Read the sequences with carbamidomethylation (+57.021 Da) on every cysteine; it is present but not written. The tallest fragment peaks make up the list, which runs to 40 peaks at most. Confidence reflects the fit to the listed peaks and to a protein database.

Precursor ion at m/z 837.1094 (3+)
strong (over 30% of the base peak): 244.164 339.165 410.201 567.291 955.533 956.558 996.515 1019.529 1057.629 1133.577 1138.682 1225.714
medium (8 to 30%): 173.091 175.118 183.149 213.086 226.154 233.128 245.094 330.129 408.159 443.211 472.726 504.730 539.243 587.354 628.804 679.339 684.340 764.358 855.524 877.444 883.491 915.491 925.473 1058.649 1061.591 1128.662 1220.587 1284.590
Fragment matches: 244.16 = y2 +PK, 855.52 = y8, 1057.63 = y10 +TT, 1128.66 = y11 +A, 1225.71 = y12 +P, 877.44 = b7, 1284.59 = b10 +PM(ox)Y, 1133.58 = b20²⁺, 226.15 = y2-H2O, 183.15 = a2, 408.16 = int YPM(ox), 764.36 = int PDYKPY
Top candidate: LPDYKPYPM(ox)YPATTSLVNVVPK
Reliability: 90%
Alternatives: none
Modifications: oxidation on M9 | Error: +3.6 ppm | Bond coverage: 6 of 21 | Neutral mass: 2508.306 Da | Order not shown by the fragments: L1-Y7, P8-Y10, S15-V20, P21-K22

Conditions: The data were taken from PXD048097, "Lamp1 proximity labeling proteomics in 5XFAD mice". The sample comes from Mus musculus. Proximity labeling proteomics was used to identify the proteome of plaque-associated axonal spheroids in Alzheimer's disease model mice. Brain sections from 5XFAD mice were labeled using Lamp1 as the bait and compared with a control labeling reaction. Sample details: treatment: proximity labeling with Lamp1 bait. Protease used: trypsin. The measurements used Q Exactive as the mass spectrometer and HCD for fragmentation.